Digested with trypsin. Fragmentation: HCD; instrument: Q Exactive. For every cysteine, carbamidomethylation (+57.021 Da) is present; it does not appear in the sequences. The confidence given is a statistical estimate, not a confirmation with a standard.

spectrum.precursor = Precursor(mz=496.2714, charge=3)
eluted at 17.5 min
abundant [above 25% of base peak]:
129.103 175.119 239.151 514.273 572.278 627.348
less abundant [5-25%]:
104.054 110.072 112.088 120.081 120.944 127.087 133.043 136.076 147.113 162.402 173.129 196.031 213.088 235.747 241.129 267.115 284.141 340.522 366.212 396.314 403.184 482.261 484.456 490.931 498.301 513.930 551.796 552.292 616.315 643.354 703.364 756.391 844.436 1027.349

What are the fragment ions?
175.119,y(1)
366.212,y(6)++
551.796,y(9)++
616.315,y(10)++
498.301,b(4)
627.348,b(5)
756.391,b(6)
514.273,b(9)++
239.151,b(2)-NH3
112.088,Imm-R-NH3

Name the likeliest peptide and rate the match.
{"VRELEESLARER": "99%"}

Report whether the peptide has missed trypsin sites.
2 skipped, after R2 and R10.

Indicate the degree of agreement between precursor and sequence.
The theoretical value, m/z 496.2706, yields a relative error of +1.6 ppm.